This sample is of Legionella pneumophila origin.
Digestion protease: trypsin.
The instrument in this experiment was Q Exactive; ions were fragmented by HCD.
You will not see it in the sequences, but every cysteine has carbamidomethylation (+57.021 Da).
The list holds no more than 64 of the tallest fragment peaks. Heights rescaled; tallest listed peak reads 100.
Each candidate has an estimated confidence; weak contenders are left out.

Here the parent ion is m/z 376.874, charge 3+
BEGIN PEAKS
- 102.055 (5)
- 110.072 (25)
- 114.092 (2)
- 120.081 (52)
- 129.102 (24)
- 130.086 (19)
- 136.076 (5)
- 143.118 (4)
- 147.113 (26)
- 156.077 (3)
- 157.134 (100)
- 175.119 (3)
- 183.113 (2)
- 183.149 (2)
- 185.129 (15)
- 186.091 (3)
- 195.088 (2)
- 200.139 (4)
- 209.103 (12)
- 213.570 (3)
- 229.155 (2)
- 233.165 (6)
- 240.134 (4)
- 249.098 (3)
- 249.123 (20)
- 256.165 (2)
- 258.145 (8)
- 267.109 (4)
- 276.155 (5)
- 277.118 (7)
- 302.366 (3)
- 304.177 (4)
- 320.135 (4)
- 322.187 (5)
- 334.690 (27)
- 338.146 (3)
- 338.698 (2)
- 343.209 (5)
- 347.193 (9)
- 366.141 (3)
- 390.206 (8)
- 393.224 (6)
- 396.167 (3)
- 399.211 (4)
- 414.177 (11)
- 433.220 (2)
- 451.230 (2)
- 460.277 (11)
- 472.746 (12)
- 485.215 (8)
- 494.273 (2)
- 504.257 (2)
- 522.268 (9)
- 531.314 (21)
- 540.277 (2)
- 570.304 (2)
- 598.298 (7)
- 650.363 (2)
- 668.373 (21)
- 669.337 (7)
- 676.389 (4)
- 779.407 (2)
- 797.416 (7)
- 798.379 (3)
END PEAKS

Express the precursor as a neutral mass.
Neutral mass = 3 × (m/z − 1.00728) = 1127.600 Da.

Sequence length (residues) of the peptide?
Peptide length = 10 residues.

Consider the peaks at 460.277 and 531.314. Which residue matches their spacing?
The spacing comes out at 71.037. That corresponds to alanine (A), residue mass 71.037.

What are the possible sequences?
- AIFEHALAEK (confidence 99%)

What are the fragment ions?
y1 = 147.11; y2 = 276.16; y3 = 347.19; y4 = 460.28; y5 = 531.31; y6 = 668.37; y6++ = 334.69; y7 = 797.42; y7++ = 399.21; y8++ = 472.75; b2 = 185.13; b5 = 598.30; b6 = 669.34; y1-H2O = 129.10; y1-NH3 = 130.09; y2-H2O = 258.15; y6-H2O = 650.36; y7-H2O = 779.41; y7-H2O++ = 390.21; a2 = 157.13; a5 = 570.30; internal HA = 209.10; internal EH-H2O = 249.10; internal FE-CO = 249.12; internal ALA = 256.17; internal EH = 267.11; internal FE = 277.12; internal EHA-H2O = 320.14; internal HAL = 322.19; internal EHA = 338.15; internal HALA = 393.22; internal FEH-H2O = 396.17; internal FEH = 414.18; internal EHAL = 451.23; internal FEHA = 485.22; imm. E = 102.06; imm. H = 110.07; imm. F = 120.08

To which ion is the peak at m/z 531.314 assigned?
The ion y5 accounts for m/z 531.314: the last 5 residues (ALAEK), charge 1+.

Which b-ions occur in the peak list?
b2, b5 and b6.

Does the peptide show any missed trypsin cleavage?
Zero missed sites.